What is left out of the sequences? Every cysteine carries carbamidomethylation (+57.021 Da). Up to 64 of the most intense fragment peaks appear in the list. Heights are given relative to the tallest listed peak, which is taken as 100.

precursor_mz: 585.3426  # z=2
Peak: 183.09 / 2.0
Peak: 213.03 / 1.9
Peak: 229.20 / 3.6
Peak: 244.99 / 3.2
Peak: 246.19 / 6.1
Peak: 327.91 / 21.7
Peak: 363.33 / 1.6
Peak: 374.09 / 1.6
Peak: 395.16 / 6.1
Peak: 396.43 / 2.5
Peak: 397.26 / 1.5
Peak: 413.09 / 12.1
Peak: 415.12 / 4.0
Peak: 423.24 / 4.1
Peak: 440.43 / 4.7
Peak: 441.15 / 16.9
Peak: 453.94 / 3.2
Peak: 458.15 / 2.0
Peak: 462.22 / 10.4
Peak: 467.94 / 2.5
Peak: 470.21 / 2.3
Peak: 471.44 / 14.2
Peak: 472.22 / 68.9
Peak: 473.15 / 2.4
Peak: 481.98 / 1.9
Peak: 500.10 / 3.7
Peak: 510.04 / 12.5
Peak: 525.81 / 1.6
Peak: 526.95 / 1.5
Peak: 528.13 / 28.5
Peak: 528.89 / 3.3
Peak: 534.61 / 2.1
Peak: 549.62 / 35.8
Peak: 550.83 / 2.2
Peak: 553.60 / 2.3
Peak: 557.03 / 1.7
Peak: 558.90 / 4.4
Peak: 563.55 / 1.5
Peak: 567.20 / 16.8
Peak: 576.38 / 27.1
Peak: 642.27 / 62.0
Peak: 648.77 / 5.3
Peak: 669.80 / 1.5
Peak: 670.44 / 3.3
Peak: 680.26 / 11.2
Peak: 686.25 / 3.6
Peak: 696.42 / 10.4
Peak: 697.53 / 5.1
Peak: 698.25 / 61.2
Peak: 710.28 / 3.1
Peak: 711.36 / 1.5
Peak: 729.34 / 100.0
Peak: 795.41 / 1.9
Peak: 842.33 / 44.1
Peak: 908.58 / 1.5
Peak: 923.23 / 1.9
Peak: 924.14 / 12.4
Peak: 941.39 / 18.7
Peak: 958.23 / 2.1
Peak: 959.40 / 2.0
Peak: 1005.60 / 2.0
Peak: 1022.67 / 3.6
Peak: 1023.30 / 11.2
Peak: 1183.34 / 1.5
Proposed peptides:
#1 LDVLSGLPEVK (confident, 99%)
Calculated monoisotopic mass: 1168.6703 Da | Precursor error: +0.3 ppm | Matched intensity: 79% | Measured neutral mass: 1168.671 Da
Peak assignments: [(246.19, "y2"), (472.22, "y4"), (642.27, "y6"), (729.34, "y7"), (842.33, "y8"), (941.39, "y9"), (471.44, "y9^2"), (327.91, "b3"), (441.15, "b4"), (528.13, "b5"), (698.25, "b7"), (795.41, "b8"), (924.14, "b9"), (1023.30, "b10"), (462.22, "y9-18^2"), (423.24, "b4-18"), (510.04, "b5-18"), (680.26, "b7-18"), (413.09, "a4"), (500.10, "a5"), (567.20, "b6-18 or y5-18"), (576.38, "precursor-18^2"), (473.15, "y4 iso1")]

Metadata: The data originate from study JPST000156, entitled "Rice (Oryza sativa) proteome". Organism(s): Oryza sativa. Sample details: material: undifferentiated cultured cells; extract: tryptic digest; fraction: SCX fraction 2. Digestion was done with trypsin. The measurements were made on LTQ Orbitrap. Fragment masses are of low resolution, good to about 0.5 m/z.